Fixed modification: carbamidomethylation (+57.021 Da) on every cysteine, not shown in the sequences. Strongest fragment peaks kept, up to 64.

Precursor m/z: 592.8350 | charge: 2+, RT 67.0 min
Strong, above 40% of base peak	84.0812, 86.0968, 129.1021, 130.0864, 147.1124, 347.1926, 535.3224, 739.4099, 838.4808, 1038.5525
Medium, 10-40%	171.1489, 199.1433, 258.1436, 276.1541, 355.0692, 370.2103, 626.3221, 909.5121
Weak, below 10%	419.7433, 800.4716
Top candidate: DRAPSVLVAEK (99%)
Formula: C51H89N15O17
Calculated mass: 1183.6561 Da
Mass error: -0.5 ppm
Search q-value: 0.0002
Taxon: Pseudomonas putida
Residues whose order the peaks leave open: R2-V6
Ion assignments: 84.0812: immonium K-NH3; 86.0968: immonium L/I; 129.1021: y1-H2O+; 130.0864: y1-NH3+; 147.1124: y1+; 258.1436: y2-H2O+; 276.1541: y2+; 347.1926: y3+; 370.2103: b7++; 419.7433: b8++; 535.3224: y10++; 626.3221: b6+; 739.4099: b7+; 838.4808: b8+; 909.5121: b9+; 1038.5525: b10+

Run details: Organism(s): Pseudomonas putida KT2440. Sample details: strain: PaW85 (KT2440 isogenic); material: whole cells; genotype: rluA deletion; medium: M9 glucose + casamino acids; time: mid-log phase. The proteins underwent trypsin digestion. What were the spectra measured on? LTQ Orbitrap XL.